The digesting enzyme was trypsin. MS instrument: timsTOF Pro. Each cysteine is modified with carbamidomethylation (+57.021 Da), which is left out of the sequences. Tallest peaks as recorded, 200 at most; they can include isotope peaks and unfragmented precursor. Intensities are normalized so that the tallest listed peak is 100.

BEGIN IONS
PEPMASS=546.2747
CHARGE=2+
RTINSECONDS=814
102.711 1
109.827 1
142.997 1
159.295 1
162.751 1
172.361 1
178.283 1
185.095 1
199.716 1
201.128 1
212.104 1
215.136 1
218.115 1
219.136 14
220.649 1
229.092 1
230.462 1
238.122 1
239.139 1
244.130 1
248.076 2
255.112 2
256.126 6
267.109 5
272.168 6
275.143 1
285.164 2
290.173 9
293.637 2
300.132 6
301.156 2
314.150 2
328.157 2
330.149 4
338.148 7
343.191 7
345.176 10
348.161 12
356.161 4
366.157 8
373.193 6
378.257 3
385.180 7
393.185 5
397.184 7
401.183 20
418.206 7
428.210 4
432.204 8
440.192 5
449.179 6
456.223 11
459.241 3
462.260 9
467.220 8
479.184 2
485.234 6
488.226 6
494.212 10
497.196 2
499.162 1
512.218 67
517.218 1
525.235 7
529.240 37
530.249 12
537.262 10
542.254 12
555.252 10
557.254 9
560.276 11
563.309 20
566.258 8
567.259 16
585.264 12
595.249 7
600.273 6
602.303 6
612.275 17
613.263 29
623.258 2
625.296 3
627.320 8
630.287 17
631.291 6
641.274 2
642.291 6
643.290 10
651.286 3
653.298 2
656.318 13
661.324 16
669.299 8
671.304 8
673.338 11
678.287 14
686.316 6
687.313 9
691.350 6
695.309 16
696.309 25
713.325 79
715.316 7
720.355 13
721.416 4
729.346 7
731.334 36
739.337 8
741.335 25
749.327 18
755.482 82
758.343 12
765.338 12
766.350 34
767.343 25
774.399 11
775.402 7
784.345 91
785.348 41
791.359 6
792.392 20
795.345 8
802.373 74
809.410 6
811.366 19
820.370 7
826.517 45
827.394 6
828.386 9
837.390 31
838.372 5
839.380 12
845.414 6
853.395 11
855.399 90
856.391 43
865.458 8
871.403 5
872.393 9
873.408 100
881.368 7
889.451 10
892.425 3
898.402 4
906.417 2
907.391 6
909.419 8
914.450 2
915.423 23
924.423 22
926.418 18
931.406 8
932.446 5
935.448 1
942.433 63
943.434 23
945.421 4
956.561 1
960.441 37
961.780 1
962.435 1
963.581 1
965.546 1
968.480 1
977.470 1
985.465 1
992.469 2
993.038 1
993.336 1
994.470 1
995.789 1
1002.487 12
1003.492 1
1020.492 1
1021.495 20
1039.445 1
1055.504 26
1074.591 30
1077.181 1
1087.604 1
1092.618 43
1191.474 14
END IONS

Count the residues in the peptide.
Its length is 12 residues.

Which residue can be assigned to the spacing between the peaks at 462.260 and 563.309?
The gap is 101.049, which matches threonine (T), residue mass 101.048.

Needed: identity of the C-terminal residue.
It is leucine or isoleucine (L/I).

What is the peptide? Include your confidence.
#1 AGGNTQTTAASL - firm

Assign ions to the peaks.
201.128 = y2-H2O, 219.136 = y2, 244.130 = int. TAA, 290.173 = y3, 300.132 = b4, 345.176 = int. TTAA, 401.183 = b5, 462.260 = y5, 512.218 = b6-NH3, 529.240 = b6, 537.262 = p-H2O++, 563.309 = y6, 612.275 = b7-H2O, 613.263 = b7-NH3, 630.287 = b7, 631.291 = b7 13C, 713.325 = b8-H2O, 731.334 = b8, 774.399 = y8-H2O, 775.402 = y8-H2O 13C, 802.373 = b9, 845.414 = a10, 855.399 = b10-H2O, 856.391 = b10-NH3, 873.408 = b10, 932.446 = a11, 942.433 = b11-H2O, 943.434 = b11-H2O 13C, 960.441 = b11, 1002.487 = y11-H2O, 1003.492 = y11-H2O 13C, 1020.492 = y11
Apparently also in the isolation window: EHAPASILVR [z=2] - 267.109 = b2, 338.148 = b3, 755.482 = y7, 826.517 = y8, 963.581 = y9